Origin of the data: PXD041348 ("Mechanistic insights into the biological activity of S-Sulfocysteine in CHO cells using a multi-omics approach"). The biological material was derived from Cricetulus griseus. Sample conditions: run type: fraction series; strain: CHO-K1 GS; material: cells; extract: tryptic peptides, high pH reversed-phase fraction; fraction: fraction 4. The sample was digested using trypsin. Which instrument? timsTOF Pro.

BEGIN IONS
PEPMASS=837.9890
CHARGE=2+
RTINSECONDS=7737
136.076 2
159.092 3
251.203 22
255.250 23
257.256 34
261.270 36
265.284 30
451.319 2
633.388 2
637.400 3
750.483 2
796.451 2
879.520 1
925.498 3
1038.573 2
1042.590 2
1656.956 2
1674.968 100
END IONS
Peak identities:
1674.97: precursor
925.50: b6
637.40: y2
159.09: imm(W)
1038.57: b7
136.08: imm(Y)
451.32: y1
750.48: y3
796.45: b5
633.39: b4
1042.59: y5
879.52: y4
Ranking:
- [TMTpro]-GTGLYELWK[TMTpro] (strong)
Formula: C67[13C]14H125N13[15N]4O20 | Intensity explained: 45% | Measured neutral mass: 1673.963 Da | Order taken from the database: G1-L4